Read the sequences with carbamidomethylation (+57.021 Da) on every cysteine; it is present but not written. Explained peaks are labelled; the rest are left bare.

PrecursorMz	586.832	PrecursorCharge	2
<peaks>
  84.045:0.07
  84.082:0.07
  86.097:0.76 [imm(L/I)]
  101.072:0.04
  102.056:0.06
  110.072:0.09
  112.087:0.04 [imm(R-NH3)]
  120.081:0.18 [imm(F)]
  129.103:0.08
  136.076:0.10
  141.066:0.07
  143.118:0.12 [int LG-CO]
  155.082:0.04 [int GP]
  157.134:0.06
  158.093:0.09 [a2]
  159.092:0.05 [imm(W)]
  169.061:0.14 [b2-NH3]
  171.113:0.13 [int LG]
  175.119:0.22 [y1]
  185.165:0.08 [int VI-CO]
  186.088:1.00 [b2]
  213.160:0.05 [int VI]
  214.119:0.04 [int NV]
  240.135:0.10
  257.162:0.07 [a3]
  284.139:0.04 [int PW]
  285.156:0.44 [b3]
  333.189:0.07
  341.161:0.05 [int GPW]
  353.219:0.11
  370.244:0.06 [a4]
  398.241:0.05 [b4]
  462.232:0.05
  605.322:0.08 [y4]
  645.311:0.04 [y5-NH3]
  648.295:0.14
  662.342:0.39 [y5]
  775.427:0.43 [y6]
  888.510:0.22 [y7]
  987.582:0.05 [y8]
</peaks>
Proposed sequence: ANVILGPWFR [confident]
Modifications: none | Theoretical neutral mass: 1171.6502 Da | Bond coverage: 6 of 9 | Protein: Putative TonB-dependent receptor (NITMOv2_0566, A0A0K2G8T2) | Protein positions: 445-454 | Species: Nitrospira moscoviensis | Observed mass: 1171.649 Da | Order taken from the database: A1-N2, P7-F9

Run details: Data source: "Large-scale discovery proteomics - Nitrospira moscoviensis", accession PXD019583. Sample source (organism): Nitrospira moscoviensis. Experimental condition: strain: M-1; genome: NZ_CP011801.1; material: cells; medium: NOB mineral salts medium with nitrite; setting: membrane bioreactor, steady state; extract: membrane protein fraction (DDM solubilised). The enzyme used for digestion was trypsin. Acquisition instrument: Q Exactive.